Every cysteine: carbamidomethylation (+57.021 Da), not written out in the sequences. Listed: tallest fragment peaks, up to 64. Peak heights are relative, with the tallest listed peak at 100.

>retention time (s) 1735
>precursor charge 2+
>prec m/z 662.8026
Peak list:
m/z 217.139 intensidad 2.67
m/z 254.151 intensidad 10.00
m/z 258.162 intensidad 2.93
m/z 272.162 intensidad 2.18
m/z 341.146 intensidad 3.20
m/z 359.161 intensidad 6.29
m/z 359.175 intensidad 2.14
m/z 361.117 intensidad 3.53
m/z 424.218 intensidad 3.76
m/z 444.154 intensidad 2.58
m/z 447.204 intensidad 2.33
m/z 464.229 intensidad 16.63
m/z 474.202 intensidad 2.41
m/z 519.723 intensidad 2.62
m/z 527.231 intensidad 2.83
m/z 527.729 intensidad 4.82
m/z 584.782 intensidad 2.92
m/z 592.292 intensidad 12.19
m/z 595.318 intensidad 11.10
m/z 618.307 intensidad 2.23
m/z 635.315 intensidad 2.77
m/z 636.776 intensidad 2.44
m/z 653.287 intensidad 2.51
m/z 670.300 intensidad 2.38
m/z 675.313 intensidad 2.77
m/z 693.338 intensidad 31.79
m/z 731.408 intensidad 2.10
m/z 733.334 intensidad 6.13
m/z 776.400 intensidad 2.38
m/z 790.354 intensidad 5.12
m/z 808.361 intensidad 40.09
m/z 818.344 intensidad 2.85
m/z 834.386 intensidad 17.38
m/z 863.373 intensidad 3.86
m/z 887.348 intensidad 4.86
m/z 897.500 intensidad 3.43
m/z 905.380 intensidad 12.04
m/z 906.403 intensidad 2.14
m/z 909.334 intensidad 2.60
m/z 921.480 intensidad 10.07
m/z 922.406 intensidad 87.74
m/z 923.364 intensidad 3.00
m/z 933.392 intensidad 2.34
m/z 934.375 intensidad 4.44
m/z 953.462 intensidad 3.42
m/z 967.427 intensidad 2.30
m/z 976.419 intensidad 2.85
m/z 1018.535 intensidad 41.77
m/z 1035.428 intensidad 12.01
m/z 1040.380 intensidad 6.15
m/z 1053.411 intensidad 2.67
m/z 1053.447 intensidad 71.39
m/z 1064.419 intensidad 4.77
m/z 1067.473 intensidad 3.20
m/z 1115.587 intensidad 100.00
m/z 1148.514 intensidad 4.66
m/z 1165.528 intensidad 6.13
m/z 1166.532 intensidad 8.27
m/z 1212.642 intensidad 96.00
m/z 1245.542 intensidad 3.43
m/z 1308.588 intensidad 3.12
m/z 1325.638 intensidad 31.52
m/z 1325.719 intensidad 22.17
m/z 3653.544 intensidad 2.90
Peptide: ASIMNDTQSMAR
Confidence: secure, 99%
Next best: none found
Modifications: none; Molecular formula: C51H89N17O20S2; Calculated mass: 1323.5911 Da; Precursor error: -0.4 ppm; Stretches of unproven order: A1-S2, S9-R12
Assignments: 464.23 y4 | 592.29 y5 | 693.34 y6 | 808.36 y7 | 922.41 y8 | 1053.45 y9 | 527.23 y9(2+) | 1166.53 y10 | 272.16 b3 | 447.20 y4-NH3 | 790.35 y7-H2O | 905.38 y8-NH3 | 1035.43 y9-H2O | 1148.51 y10-H2O | 254.15 b3-H2O | 359.18 internal IMN | 361.12 internal MND | 474.20 internal IMND

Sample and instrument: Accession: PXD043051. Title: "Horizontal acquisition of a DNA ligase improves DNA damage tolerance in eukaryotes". Taxon: Adineta vaga. Experimental condition: material: whole animal soluble protein extract. The digest was prepared with trypsin. Data were collected on timsTOF Pro.